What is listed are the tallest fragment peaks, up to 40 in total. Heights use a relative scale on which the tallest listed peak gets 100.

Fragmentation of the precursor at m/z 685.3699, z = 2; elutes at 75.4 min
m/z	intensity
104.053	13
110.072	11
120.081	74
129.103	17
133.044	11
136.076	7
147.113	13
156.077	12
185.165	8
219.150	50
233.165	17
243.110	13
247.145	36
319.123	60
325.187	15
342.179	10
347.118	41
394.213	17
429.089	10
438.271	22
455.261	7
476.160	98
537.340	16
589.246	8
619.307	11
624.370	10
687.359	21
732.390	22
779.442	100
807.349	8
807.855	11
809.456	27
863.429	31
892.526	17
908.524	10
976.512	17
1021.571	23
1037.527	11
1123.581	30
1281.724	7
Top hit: FVFLMIEQNTK (99%)
Mods: none
Monoisotopic mass: 1368.7112 Da
Explained intensity: 35%
Backbone bonds with an ion: 6 of 10
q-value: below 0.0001
Protein: Alpha-1-antitrypsin (SERPINA1, P01009)
Position in protein: 394-404
Organism: Homo sapiens
Measured neutral mass: 1368.725 Da
Stretches of unproven order: F1-V2, E7-T10
Peak labels:
  104.05 imm M
  120.08 imm F
  129.10 y1-H2O
  147.11 y1
  219.15 a2
  247.15 b2
  394.21 b3
  619.31 y5
  732.39 y6
  863.43 y7
  976.51 y8
  1123.58 y9

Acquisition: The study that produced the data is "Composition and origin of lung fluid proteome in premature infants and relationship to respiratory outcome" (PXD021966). This one is from Homo sapiens. Recorded for this sample: material: tracheal aspirate; clinical group: intubated premature infant with lung injury. Proteins were proteolysed with trypsin. Spectra were acquired by HCD fragmentation; the instrument was Q Exactive.